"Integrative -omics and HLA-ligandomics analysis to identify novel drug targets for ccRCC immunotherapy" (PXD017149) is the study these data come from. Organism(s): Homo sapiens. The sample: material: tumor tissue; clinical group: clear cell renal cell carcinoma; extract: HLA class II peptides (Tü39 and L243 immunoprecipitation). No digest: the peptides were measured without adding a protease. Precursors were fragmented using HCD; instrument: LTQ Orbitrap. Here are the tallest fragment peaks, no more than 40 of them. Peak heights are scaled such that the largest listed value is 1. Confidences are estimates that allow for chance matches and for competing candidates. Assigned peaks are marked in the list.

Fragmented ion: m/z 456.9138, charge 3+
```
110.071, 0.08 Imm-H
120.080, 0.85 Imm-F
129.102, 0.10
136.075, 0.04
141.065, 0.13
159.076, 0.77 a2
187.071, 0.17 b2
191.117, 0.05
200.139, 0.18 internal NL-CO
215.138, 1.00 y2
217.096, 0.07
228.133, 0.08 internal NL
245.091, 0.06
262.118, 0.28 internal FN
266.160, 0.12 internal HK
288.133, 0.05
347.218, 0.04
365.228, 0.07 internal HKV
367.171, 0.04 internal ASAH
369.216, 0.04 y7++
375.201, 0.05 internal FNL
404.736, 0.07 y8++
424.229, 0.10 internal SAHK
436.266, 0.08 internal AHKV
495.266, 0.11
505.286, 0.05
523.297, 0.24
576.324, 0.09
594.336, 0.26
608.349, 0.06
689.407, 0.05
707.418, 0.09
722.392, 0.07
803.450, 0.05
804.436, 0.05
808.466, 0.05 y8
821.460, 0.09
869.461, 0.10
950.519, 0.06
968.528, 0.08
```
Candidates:
1. DAFNLASAHKVPV - 0.90
Mods: none | Elemental formula: C62H97N17O18 | Mass error: -0.1 ppm | Intensity explained: 67% | Bond coverage: 4 of 12 | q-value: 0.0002 | Protein: Aminopeptidase N (ANPEP, P15144) | Location: 664-676 | Protein's organism: Homo sapiens